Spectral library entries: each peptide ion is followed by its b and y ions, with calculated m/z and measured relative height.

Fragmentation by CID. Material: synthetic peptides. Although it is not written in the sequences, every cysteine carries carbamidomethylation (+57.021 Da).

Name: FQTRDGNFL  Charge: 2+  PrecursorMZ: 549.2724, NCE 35
276.134 / 394 (b2),
279.170 / 253 (y2),
377.182 / 42 (b3),
393.213 / 42 (y3),
410.191 / 99 (b7^2),
411.709 / 42 (y7^2),
450.235 / 28 (y4),
475.738 / 366 (y8^2),
483.725 / 732 (b8^2),
533.283 / 183 (b4),
565.262 / 28 (y5),
648.310 / 99 (b5),
705.331 / 42 (b6),
721.363 / 113 (y6),
819.374 / 408 (b7),
822.410 / 1000 (y7),
950.469 / 42 (y8),
966.443 / 99 (b8)

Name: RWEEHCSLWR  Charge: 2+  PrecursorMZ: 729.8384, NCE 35
343.188 / 20 (b2),
361.198 / 30 (y2),
369.670 / 10 (b5^2),
449.685 / 20 (b6^2),
472.230 / 80 (b3),
474.282 / 10 (y3),
493.201 / 40 (b7^2),
549.743 / 40 (b8^2),
558.748 / 10 (y8^2),
561.314 / 30 (y4),
601.273 / 180 (b4),
642.783 / 70 (b9^2),
651.788 / 40 (y9^2),
721.345 / 1000 (y5),
738.332 / 40 (b5),
858.404 / 220 (y6),
898.362 / 30 (b6),
985.394 / 30 (b7),
987.447 / 130 (y7),
1098.479 / 90 (b8),
1116.489 / 40 (y8),
1284.558 / 110 (b9),
1302.568 / 120 (y9)

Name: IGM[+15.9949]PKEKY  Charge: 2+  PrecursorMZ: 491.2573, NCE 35
171.113 / 90 (b2),
182.081 / 390 (y1),
272.152 / 10 (b5^2),
284.160 / 40 (y4^2),
310.176 / 230 (y2),
318.148 / 220 (b3),
332.687 / 60 (y5^2),
336.673 / 30 (b6^2),
400.720 / 1000 (b7^2),
406.205 / 700 (y6^2),
415.201 / 40 (b4),
434.715 / 480 (y7^2),
439.219 / 50 (y3),
543.296 / 40 (b5),
567.314 / 80 (y4),
664.366 / 910 (y5),
672.339 / 280 (b6),
800.433 / 500 (b7),
811.402 / 100 (y6),
868.423 / 30 (y7)

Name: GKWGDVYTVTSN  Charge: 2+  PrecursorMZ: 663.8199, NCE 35
220.093 / 160 (y2),
321.140 / 380 (y3),
322.164 / 30 (b6^2),
372.203 / 30 (b3),
403.695 / 30 (b7^2),
420.209 / 240 (y4),
429.224 / 50 (b4),
503.753 / 50 (b9^2),
521.257 / 420 (y5),
544.251 / 160 (b5),
554.277 / 40 (b10^2),
597.793 / 150 (b11^2),
635.309 / 100 (y11^2),
643.320 / 670 (b6),
684.320 / 480 (y6),
783.388 / 80 (y7),
806.383 / 630 (b7),
898.415 / 30 (y8),
907.431 / 250 (b8),
955.437 / 30 (y9),
1006.499 / 1000 (b9),
1107.547 / 430 (b10),
1141.516 / 190 (y10),
1194.579 / 200 (b11)

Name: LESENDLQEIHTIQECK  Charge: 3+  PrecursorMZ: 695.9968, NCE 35
243.134 / 333 (b2),
458.221 / 83 (y7^2),
514.763 / 83 (y8^2),
579.285 / 250 (y9^2),
643.314 / 250 (y10^2),
699.856 / 167 (y11^2),
757.369 / 250 (y12^2),
778.376 / 83 (y6),
814.391 / 1000 (y13^2),
878.912 / 333 (y14^2),
915.435 / 167 (y7),
986.949 / 750 (y16^2)

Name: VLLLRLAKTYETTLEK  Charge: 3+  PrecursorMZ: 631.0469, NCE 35
213.160 / 60 (b2),
276.155 / 10 (y2),
326.244 / 10 (b3),
390.279 / 10 (b7^2),
442.224 / 30 (y7^2),
454.326 / 40 (b8^2),
490.287 / 30 (y4),
492.748 / 50 (y8^2),
504.850 / 160 (b9^2),
556.795 / 40 (y9^2),
586.382 / 50 (b10^2),
591.335 / 110 (y5),
592.314 / 100 (y10^2),
595.429 / 60 (b5),
650.903 / 30 (b11^2),
701.427 / 20 (b12^2),
708.513 / 40 (b6),
720.377 / 180 (y6),
726.906 / 40 (y12^2),
751.951 / 30 (b13^2),
779.550 / 300 (b7),
783.448 / 200 (y13^2),
808.493 / 40 (b14^2),
839.991 / 1000 (y14^2),
873.014 / 70 (b15^2),
883.441 / 230 (y7),
896.533 / 160 (y15^2),
907.645 / 230 (b8),
984.488 / 170 (y8),
1112.583 / 20 (y9)

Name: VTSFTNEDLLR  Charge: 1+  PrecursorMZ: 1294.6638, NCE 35
401.287 / 1000 (y3),
516.314 / 700 (y4),
536.271 / 30 (b5),
645.357 / 180 (y5),
650.314 / 40 (b6),
759.400 / 170 (y6),
779.357 / 70 (b7),
860.447 / 140 (y7),
894.384 / 90 (b8),
1007.516 / 360 (y8),
1094.548 / 300 (y9),
1120.552 / 50 (b10),
1195.595 / 50 (y10)

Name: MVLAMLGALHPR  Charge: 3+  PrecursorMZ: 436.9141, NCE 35
231.116 / 130 (b2),
272.172 / 10 (y2),
325.690 / 10 (y6^2),
344.200 / 20 (b3),
382.232 / 10 (y7^2),
409.231 / 20 (y3),
415.237 / 10 (b4),
447.753 / 50 (y8^2),
483.271 / 130 (y9^2),
539.813 / 1000 (y10^2),
589.347 / 160 (y11^2)

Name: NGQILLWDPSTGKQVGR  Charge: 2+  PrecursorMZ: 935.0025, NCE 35
300.130 / 45 (b3),
331.209 / 45 (y3),
413.214 / 76 (b4),
459.267 / 61 (y4),
465.262 / 61 (y9^2),
522.775 / 30 (y10^2),
526.298 / 106 (b5),
587.362 / 30 (y5),
615.815 / 61 (y11^2),
639.382 / 167 (b6),
644.384 / 91 (y6),
672.357 / 106 (y12^2),
705.872 / 30 (b13^2),
728.899 / 167 (y13^2),
745.432 / 121 (y7),
785.441 / 106 (y14^2),
819.436 / 45 (b15^2),
825.462 / 242 (b7),
832.464 / 76 (y8),
849.470 / 106 (y15^2),
877.981 / 106 (y16^2),
929.516 / 1000 (y9),
940.489 / 61 (b8),
1037.542 / 15 (b9),
1044.543 / 470 (y10),
1230.623 / 561 (y11),
1282.643 / 30 (b12),
1343.707 / 364 (y12),
1456.791 / 182 (y13),
1569.875 / 61 (y14),
1637.865 / 30 (b15),
1694.886 / 30 (b16)

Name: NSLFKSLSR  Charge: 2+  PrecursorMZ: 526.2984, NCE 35
175.119 / 80 (y1),
202.082 / 100 (b2),
231.637 / 20 (y4^2),
262.151 / 90 (y2),
295.685 / 30 (y5^2),
315.166 / 360 (b3),
339.184 / 60 (b6^2),
369.219 / 120 (y6^2),
375.235 / 110 (y3),
425.761 / 350 (y7^2),
439.243 / 70 (b8^2),
462.235 / 830 (b4),
469.277 / 360 (y8^2),
590.330 / 780 (b5),
677.362 / 70 (b6),
737.430 / 1000 (y6),
790.446 / 50 (b7),
850.515 / 210 (y7),
877.478 / 50 (b8),
937.547 / 20 (y8)